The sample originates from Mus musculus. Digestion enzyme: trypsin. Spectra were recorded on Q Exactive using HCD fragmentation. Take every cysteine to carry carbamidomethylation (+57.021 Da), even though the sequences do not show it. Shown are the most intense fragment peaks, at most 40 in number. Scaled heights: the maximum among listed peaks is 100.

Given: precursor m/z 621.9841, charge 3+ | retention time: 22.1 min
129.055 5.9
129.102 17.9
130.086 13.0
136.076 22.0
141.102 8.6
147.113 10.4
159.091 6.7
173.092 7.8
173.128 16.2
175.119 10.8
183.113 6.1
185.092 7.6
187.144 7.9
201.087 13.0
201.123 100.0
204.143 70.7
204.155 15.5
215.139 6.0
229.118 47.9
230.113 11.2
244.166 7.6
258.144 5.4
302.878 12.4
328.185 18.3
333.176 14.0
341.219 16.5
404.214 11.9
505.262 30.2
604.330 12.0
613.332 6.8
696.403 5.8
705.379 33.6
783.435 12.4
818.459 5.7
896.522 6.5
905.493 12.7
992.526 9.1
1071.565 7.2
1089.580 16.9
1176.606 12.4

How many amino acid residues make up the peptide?
Length: 18 residues.

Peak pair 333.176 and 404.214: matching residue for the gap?
The distance between the peaks is 71.038, which fits the residue mass of alanine (A), 71.037.

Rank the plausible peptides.
DIVMTQSPSSLTVTAGEK
Confidence in the match: confident
Could also be: none

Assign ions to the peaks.
m/z 147.113: y1
m/z 333.176: y3
m/z 404.214: y4
m/z 505.262: y5
m/z 604.330: y6
m/z 705.379: y7
m/z 818.459: y8
m/z 905.493: y9
m/z 992.526: y10
m/z 1089.580: y11
m/z 1176.606: y12
m/z 229.118: b2
m/z 328.185: b3
m/z 129.102: y1-H2O
m/z 130.086: y1-NH3
m/z 258.144: y2-H2O
m/z 1071.565: y11-H2O
m/z 201.123: a2
m/z 173.092: internal TA
m/z 185.092: internal SP
m/z 187.144: internal LT-CO
m/z 215.139: internal LT
m/z 230.113: internal TQ